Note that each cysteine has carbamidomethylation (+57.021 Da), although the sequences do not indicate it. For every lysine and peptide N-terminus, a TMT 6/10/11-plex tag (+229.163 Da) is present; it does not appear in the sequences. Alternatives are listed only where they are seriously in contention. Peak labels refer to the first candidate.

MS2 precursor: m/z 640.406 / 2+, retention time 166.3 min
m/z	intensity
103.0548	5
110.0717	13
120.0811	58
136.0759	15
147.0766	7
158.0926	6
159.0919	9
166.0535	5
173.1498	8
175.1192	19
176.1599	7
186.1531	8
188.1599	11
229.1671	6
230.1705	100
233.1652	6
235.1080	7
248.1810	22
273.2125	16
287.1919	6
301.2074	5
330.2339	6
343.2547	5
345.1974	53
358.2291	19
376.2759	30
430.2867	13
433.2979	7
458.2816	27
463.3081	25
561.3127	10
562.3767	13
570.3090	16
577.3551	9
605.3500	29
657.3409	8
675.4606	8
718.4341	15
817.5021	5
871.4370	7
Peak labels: {"120.08": "immonium F", "230.17": "whole tag", "345.20": "b_1", "376.28": "y_1", "430.29": "a_2", "458.28": "b_2", "463.31": "y_2", "562.38": "y_3", "577.36": "a_3", "605.35": "b_3", "675.46": "y_4", "718.43": "b_4", "817.50": "b_5"}
Putative peptide: DLFLVSK, probability 0.99
Chemical formula: C55[13C]8H104N10[15N]2O15 | Intensity explained: 60% | Bond coverage: 6 of 6 | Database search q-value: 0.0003 | Observed mass: 1278.797 Da | Order not fixed by the main ion series: none

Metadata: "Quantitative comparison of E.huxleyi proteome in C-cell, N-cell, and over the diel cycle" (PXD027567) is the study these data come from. The sample was taken from Emiliania huxleyi. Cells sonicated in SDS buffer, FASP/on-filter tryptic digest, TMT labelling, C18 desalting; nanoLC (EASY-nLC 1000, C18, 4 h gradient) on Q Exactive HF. Digested with trypsin. Fragmentation by HCD; spectra measured on Q Exactive HF.